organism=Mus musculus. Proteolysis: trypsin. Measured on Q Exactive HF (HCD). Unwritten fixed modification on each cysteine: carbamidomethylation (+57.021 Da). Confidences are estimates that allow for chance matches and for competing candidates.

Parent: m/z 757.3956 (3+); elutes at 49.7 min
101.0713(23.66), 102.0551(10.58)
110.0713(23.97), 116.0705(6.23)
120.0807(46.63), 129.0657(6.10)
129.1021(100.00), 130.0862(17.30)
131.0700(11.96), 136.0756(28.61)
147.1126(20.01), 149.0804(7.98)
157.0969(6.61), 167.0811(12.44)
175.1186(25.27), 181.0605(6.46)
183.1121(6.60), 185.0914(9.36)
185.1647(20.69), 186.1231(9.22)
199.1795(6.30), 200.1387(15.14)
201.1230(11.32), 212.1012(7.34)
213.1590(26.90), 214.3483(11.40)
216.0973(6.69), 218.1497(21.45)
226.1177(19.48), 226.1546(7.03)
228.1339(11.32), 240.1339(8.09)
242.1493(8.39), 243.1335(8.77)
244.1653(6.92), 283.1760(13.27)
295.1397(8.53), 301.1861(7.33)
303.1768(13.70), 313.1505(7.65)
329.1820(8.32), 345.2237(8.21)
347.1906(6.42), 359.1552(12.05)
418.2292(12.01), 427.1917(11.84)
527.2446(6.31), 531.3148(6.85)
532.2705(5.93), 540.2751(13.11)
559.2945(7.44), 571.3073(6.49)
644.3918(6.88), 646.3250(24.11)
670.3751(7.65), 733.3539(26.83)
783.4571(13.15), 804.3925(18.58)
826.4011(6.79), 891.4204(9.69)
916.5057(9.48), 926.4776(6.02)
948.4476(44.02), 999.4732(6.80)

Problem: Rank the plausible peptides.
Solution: VLVTEQIPSQNLGSASSGQAQR
Estimated probability: 99%

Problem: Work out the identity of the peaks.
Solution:
101.0713: Q immonium
102.0551: E immonium
175.1186: y(1)
185.1647: a(2)
213.1590: b(2)
216.0973: int GSA
295.1397: int PSQ-H2O
303.1768: y(2)
313.1505: int PSQ
329.1820: int LGSA
359.1552: int TEQ
427.1917: int PSQN
540.2751: int PSQNL
559.2945: y(5)
646.3250: y(6)
670.3751: b(6)
733.3539: y(7)
783.4571: b(7)
804.3925: y(8)
891.4204: y(9)
948.4476: y(10)

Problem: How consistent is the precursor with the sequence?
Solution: The computed m/z is 757.3960; the error is therefore -0.6 ppm.

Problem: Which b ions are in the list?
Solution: b2, b6 and b7.